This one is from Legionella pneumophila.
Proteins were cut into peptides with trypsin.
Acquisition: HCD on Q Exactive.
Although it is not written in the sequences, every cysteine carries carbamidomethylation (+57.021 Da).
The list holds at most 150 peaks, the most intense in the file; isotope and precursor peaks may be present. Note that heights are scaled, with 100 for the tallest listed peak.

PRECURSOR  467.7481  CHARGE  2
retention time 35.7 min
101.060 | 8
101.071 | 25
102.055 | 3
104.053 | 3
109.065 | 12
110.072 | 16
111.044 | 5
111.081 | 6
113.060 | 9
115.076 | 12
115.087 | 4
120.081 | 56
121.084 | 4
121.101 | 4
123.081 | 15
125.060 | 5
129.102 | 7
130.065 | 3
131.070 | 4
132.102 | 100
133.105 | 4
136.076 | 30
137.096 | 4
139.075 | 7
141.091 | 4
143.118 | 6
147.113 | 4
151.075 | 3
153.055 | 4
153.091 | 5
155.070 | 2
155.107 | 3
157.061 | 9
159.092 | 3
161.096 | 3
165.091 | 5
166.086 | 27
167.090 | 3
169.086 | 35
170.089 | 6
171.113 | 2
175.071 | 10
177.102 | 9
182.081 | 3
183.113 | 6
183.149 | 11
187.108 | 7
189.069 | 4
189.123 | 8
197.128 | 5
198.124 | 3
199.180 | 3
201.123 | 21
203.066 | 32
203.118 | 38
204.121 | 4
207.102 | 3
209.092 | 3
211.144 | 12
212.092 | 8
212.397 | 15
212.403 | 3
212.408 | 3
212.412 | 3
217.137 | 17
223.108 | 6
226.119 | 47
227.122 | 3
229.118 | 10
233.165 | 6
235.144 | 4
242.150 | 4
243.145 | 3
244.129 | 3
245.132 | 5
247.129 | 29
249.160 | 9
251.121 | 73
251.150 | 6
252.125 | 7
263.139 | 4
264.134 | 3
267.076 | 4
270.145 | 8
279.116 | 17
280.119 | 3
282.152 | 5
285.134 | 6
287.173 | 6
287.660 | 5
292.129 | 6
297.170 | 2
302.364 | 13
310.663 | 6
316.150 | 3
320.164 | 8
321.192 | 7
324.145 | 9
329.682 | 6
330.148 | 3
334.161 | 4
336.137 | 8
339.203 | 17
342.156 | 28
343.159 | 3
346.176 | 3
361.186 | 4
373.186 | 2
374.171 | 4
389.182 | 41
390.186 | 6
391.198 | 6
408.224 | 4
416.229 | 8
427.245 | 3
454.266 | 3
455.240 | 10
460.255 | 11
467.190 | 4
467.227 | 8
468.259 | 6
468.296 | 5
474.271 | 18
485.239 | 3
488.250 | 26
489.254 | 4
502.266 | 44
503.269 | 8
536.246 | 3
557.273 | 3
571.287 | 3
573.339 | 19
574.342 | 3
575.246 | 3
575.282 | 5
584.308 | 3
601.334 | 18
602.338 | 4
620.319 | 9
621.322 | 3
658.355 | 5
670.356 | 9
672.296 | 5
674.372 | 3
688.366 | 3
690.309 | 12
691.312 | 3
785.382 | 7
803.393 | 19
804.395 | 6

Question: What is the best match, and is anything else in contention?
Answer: LPQYVSDL, 0.99

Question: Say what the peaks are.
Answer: 101.071 -> immonium Q, 132.102 -> y1, 133.105 -> y1 isotope, 136.076 -> immonium Y, 183.149 -> a2, 211.144 -> b2, 229.118 -> y2-H2O, 247.129 -> y2, 316.150 -> y3-H2O, 321.192 -> b3-H2O, 334.161 -> y3, 339.203 -> b3, 389.182 -> int(PQY), 390.186 -> int(PQY) isotope, 391.198 -> int(QYV), 474.271 -> a4, 485.239 -> b4-NH3, 488.250 -> int(PQYV), 489.254 -> int(PQYV) isotope, 502.266 -> b4, 503.269 -> b4 isotope, 573.339 -> a5, 574.342 -> a5 isotope, 575.282 -> int(PQYVS), 584.308 -> b5-NH3, 601.334 -> b5, 602.338 -> b5 isotope, 670.356 -> b6-H2O, 688.366 -> b6, 690.309 -> int(PQYVSD), 691.312 -> int(PQYVSD) isotope, 785.382 -> b7-H2O, 803.393 -> b7, 804.395 -> b7 isotope

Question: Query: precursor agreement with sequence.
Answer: Against the calculated m/z of 467.7477, the error is +1.0 ppm.

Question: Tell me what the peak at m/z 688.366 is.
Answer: m/z 688.366 is labelled b6, which refers to the first 6 residues (LPQYVS), charge 1+.

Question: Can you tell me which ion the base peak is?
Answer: Peak at m/z 132.102, assigned y1: the last residue (L), charge 1+.